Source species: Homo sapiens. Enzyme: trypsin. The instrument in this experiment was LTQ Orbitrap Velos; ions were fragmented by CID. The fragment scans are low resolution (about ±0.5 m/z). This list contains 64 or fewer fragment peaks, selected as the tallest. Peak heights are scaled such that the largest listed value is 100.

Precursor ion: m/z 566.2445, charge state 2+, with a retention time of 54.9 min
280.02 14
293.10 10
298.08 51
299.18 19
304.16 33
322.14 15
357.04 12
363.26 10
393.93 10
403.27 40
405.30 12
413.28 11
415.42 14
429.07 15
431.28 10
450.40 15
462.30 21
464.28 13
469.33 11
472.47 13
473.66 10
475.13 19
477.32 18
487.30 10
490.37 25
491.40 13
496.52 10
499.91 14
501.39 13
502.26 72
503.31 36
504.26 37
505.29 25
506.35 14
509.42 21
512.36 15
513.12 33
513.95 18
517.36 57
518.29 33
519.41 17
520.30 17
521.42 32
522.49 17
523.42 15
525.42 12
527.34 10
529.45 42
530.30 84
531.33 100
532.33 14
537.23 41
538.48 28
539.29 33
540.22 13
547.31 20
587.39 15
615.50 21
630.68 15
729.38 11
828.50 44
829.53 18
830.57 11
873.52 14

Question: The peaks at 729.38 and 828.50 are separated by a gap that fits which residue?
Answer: Taking the difference yields 99.12, in agreement with valine (V), residue mass 99.07.

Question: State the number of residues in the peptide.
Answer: Peptide length = 8 residues.

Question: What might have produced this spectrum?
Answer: (pyro)-QFY(ph)INVER, 0.95

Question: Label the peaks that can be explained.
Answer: y2 304.16 | y3 403.27 | y4 517.36 | y6 873.52 | b3 502.26 | b4 615.50 | b5 729.38 | b6 828.50 | b6 isotope 829.53

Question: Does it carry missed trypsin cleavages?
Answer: It has none.

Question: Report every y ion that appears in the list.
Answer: y2, y3, y4 and y6.

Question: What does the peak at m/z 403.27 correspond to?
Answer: The signal at m/z 403.27 is annotated y3: the last 3 residues (VER), charge 1+.